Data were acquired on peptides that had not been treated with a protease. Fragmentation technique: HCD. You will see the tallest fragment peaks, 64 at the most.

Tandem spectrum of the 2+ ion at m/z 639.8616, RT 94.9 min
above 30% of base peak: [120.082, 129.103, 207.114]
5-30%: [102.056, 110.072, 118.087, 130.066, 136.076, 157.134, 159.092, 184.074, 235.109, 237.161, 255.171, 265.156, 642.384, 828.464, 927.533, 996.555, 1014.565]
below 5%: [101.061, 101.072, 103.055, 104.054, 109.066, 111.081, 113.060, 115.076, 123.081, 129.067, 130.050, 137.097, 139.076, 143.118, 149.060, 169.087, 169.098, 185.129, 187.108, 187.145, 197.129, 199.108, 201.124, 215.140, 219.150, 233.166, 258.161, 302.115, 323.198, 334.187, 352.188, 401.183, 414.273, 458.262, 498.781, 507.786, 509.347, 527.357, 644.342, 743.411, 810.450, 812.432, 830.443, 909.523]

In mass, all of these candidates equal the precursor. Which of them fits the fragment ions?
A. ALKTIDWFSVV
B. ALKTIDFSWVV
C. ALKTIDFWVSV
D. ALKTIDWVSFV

Candidate D.

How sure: confident, 99%
Annotated peaks: 118.087 (y1); 120.082 (F immonium); 157.134 (a2); 159.092 (W immonium); 169.098 (internal VS-H2O); 185.129 (b2); 187.108 (internal VS); 187.145 (internal TI-CO); 197.129 (internal TI-H2O); 207.114 (internal SF-CO); 215.140 (internal TI); 235.109 (internal SF); 265.156 (y2); 302.115 (internal DW); 352.188 (y3); 401.183 (internal DWV); 414.273 (b4); 458.262 (internal KTID); 498.781 (b9-H2O 2+); 507.786 (b9 2+); 509.347 (b5-H2O); 527.357 (b5); 642.384 (b6); 810.450 (b7-H2O); 828.464 (b7); 909.523 (b8-H2O); 927.533 (b8); 996.555 (b9-H2O); 1014.565 (b9)